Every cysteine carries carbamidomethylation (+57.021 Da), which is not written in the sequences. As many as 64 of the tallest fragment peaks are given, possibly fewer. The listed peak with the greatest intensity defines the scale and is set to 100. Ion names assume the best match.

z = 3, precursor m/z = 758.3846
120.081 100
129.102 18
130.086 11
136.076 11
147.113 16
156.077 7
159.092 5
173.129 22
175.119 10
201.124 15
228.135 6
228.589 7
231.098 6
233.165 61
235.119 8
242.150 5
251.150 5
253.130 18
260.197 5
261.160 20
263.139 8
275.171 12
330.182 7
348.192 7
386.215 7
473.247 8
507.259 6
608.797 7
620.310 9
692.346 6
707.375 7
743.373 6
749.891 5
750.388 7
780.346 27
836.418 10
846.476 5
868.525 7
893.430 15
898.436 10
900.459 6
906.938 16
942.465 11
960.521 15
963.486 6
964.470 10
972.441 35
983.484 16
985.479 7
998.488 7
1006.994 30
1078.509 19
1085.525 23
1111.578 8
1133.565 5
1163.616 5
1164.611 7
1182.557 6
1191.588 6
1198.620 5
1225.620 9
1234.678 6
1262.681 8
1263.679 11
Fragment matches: imm. F at 120.081; y1-H2O+ at 129.102; y1-NH3+ at 130.086; y1+ at 147.113; y2-NH3+ at 201.124; int LN at 228.135; int TE at 231.098; a2+ at 233.165; b2+ at 261.160; y3+ at 275.171; b3-H2O+ at 330.182; b3+ at 348.192; y5+ at 507.259; y7+ at 707.375; y8+ at 836.418; y16++ at 906.938; y17++ at 963.486; y9+ at 983.484; y18-NH3++ at 998.488; y18++ at 1006.994; y10+ at 1111.578; y11+ at 1225.620
Likeliest peptide: FLSLTEEDLNKFESLTMGAK
Assignment confidence: near certain, 99%
Mods: none
Formula: C101H161N23O34S
Calculated monoisotopic mass: 2272.1297 Da
Cleavages seen: 11 of 19
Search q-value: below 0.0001
Protein: Zinc finger CCHC domain-containing protein 14 (ZCCHC14, Q8WYQ9)
Organism: Homo sapiens
Neutral mass: 2272.132 Da
Further peaks fit a co-eluting peptide: HLYTLDGGDIINALCFSPNR, 3+, precursor 759.37. Ions: y1+ at 175.119; b2+ at 251.150; y3+ at 386.215; y4+ at 473.247; y5+ at 620.310; b6+ at 743.373; y6+ at 780.346; y7+ at 893.430; y8+ at 964.470; b9+ at 972.441; y9+ at 1078.509; b10+ at 1085.525; y10+ at 1191.588

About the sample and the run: The analysed material came from Homo sapiens. Recorded for this sample: material: stress granule immunoprecipitate; genotype: FUS P525L; treatment: anti-GFP pull-down (GFP-G3BP1); stress: sodium arsenite 0.5 mM. Protease for the digest: trypsin. Instrument: Orbitrap Exploris 480; fragmentation: HCD.